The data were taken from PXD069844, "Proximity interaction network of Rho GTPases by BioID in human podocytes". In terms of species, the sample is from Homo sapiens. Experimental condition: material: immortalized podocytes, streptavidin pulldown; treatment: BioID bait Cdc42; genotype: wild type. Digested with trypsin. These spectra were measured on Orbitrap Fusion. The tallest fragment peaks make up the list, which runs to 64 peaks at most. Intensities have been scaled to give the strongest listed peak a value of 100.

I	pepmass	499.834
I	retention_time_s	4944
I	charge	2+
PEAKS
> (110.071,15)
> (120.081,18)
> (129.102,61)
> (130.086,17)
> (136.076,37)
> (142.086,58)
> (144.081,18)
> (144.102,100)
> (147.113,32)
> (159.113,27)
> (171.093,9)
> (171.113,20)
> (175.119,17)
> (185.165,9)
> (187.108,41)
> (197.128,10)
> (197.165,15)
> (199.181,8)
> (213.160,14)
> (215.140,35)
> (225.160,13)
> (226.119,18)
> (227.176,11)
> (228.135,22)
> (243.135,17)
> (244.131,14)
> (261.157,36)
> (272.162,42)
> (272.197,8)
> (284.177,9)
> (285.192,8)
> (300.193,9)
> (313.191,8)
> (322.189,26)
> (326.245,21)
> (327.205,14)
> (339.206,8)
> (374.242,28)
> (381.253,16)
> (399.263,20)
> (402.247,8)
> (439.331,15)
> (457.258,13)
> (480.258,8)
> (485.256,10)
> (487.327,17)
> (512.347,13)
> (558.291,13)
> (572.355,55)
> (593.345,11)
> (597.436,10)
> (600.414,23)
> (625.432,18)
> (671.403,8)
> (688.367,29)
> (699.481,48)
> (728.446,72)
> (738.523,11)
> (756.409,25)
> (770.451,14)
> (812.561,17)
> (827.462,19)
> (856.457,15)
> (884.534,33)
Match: K(+58.01)LVLILNK, 0.75
Fragment annotation:
y1-H2O: 129.102
y1-NH3: 130.086
y1: 147.113
a1: 159.113
y2-NH3: 244.131
y2: 261.157
a2: 272.197
b2: 300.193
internal LVL: 326.245
y3: 374.242
b3-H2O: 381.253
b3: 399.263
internal LVLI: 439.331
y4: 487.327
b4: 512.347
a5: 597.436
y5: 600.414
b5: 625.432
y6: 699.481
b6: 738.523
y7: 812.561